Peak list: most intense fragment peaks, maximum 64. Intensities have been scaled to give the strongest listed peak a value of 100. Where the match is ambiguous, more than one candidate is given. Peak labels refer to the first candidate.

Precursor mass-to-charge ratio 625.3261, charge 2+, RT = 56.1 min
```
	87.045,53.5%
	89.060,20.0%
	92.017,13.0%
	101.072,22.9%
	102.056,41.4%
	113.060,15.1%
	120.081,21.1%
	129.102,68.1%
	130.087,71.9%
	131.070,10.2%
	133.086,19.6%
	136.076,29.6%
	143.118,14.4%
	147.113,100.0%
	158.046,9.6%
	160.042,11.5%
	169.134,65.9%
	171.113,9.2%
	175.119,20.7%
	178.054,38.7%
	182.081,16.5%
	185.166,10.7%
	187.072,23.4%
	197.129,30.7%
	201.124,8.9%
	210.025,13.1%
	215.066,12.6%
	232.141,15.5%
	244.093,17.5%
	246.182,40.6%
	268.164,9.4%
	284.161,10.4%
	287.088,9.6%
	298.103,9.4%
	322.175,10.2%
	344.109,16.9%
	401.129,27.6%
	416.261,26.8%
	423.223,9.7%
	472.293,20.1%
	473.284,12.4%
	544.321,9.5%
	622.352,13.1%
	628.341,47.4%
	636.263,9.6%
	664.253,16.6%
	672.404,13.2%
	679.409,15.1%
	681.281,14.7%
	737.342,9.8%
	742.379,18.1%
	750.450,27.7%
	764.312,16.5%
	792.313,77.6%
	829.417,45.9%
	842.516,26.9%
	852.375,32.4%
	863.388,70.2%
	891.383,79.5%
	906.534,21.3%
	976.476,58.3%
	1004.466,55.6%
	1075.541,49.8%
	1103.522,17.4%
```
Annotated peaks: 175.119 y1, 232.141 y2, 416.261 y4, 628.341 y6, 742.379 y7, 829.417 y8, 322.175 b3, 1075.541 b11, 197.129 a2, 101.072 Q immonium
Proposed peptide: (-17.03)-QIPVSNPDLAGR (confidence 90%)
Modifications: cyclisation to pyroglutamate on the N-terminus
Molecular formula: C54H88N16O18
Calculated monoisotopic mass: 1248.6463 Da
Precursor error: -6.9 ppm
Explained intensity: 16%
Protein: ATP-dependent zinc metalloprotease FtsH (ftsH, I7GG40)
Residues: 327-338
Measured neutral mass: 1248.638 Da
Order not fixed by the main ion series: Q1-P3, P7-D8, L9-A10

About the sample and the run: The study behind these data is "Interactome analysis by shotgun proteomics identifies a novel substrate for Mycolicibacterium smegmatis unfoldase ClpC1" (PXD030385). The sample material stems from Mycolicibacterium smegmatis MC2 155. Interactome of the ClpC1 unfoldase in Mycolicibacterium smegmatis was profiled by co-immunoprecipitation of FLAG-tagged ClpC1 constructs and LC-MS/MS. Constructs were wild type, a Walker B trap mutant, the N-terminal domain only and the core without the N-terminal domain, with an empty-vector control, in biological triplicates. Conditions of this sample: strain: MC2155; treatment: anti-FLAG co-immunoprecipitation. The proteins underwent trypsin digestion. Recorded on Q Exactive.